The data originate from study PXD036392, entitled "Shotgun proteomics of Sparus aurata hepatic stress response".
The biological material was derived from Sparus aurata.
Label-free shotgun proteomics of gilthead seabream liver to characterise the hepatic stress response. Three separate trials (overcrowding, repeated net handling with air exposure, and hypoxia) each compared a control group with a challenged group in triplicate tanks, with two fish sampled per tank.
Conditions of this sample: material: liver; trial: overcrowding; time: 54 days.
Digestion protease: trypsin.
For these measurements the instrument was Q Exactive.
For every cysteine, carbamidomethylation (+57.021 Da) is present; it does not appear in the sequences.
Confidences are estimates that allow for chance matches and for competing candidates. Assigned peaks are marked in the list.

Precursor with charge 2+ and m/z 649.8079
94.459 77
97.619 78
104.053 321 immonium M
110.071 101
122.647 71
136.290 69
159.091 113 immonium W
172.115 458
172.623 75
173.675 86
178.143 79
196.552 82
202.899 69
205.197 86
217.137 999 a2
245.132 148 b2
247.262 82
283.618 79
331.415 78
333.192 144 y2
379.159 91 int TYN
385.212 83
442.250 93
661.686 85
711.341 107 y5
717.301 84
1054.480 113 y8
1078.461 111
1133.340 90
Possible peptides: {"MIDDITYNWK": 0.90}
Mods: none; Chemical formula: C59H87N13O18S; Precursor error: -0.0 ppm; Backbone bonds with an ion: 3 of 9; Protein: Glutathione S-transferase rho (LOC115579343, A0A671U273); Taxon: Sparus aurata; Observed mass: 1297.601 Da